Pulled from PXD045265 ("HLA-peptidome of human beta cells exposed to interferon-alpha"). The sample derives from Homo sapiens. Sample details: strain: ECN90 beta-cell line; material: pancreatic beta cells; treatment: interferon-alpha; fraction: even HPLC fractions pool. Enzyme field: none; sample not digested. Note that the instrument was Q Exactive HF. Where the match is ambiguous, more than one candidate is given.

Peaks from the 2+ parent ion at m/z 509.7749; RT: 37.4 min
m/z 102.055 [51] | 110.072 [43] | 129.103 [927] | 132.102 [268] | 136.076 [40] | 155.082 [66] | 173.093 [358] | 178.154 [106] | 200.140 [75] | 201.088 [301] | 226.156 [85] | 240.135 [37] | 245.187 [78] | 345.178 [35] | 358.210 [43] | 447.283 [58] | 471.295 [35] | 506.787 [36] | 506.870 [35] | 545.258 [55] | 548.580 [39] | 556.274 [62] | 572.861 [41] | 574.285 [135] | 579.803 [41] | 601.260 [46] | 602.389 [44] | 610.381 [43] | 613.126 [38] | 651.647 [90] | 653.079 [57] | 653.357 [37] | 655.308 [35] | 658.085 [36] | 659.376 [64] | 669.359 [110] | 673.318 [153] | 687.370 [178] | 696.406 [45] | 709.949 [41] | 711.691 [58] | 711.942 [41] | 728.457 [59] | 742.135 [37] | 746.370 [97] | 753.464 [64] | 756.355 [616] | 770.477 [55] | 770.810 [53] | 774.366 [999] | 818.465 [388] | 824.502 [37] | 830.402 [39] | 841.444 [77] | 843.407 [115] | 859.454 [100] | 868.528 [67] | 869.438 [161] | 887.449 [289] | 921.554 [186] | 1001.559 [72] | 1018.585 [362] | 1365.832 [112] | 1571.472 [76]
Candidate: AESEKQTII [0.98]
Mods: none
Molecular formula: C43H75N11O17
Calculated mass: 1017.5342 Da
Precursor mass error: +1.0 ppm
Explained intensity: 50%
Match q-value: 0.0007
Protein: Pericentrin (PCNT, O95613)
Protein positions: 778-786
Organism: Homo sapiens
Stretches of unproven order: A1-E2, S3-E4
Annotation:
m/z 102.055 [51] immonium E | 110.072 [43] none | 129.103 [927] none | 132.102 [268] y1 | 136.076 [40] none | 155.082 [66] none | 173.093 [358] a2 | 178.154 [106] none | 200.140 [75] none | 201.088 [301] b2 | 226.156 [85] none | 240.135 [37] none | 245.187 [78] y2 | 345.178 [35] internal SEK | 358.210 [43] internal KQT | 447.283 [58] none | 471.295 [35] internal KQTI | 506.787 [36] none | 506.870 [35] none | 545.258 [55] b5 | 548.580 [39] none | 556.274 [62] none | 572.861 [41] none | 574.285 [135] none | 579.803 [41] none | 601.260 [46] none | 602.389 [44] y5 | 610.381 [43] none | 613.126 [38] none | 651.647 [90] none | 653.079 [57] none | 653.357 [37] none | 655.308 [35] b6-H2O | 658.085 [36] none | 659.376 [64] none | 669.359 [110] none | 673.318 [153] b6 | 687.370 [178] none | 696.406 [45] none | 709.949 [41] none | 711.691 [58] none | 711.942 [41] none | 728.457 [59] none | 742.135 [37] none | 746.370 [97] a7 | 753.464 [64] none | 756.355 [616] b7-H2O | 770.477 [55] none | 770.810 [53] none | 774.366 [999] b7 | 818.465 [388] y7 | 824.502 [37] none | 830.402 [39] none | 841.444 [77] none | 843.407 [115] none | 859.454 [100] a8 | 868.528 [67] none | 869.438 [161] b8-H2O | 887.449 [289] b8 | 921.554 [186] none | 1001.559 [72] none | 1018.585 [362] none | 1365.832 [112] none | 1571.472 [76] none